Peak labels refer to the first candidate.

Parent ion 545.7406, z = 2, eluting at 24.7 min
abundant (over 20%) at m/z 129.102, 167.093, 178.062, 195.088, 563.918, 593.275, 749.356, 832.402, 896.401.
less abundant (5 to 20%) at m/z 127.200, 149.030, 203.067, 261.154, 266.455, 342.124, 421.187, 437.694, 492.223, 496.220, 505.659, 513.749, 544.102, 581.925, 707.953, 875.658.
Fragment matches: {"261.154": "y2", "421.187": "y3", "492.223": "y4", "593.275": "y5", "749.356": "y7", "896.401": "y8", "195.088": "b2", "342.124": "b3", "129.102": "y1-H2O", "832.402": "y8-CH4SO", "167.093": "a2"}
Proposed peptide: GHM(+15.99)GVTAC(+57.02)NK
Confidence in the match: 0.99
Calculated mass: 1089.4695 Da | Precursor mass error: -2.7 ppm | Explained intensity: 63% | Bonds covered: 6 of 9 | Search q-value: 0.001 | Protein: Alanine--glyoxylate aminotransferase 1 (AGX1, P43567) | Neutral mass: 1089.467 Da | Specificity: one end was not made by the enzyme

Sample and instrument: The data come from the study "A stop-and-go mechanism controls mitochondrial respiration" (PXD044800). The sample was prepared from Saccharomyces cerevisiae. The digestion used trypsin. Mass spectrometer used: Orbitrap Exploris 480.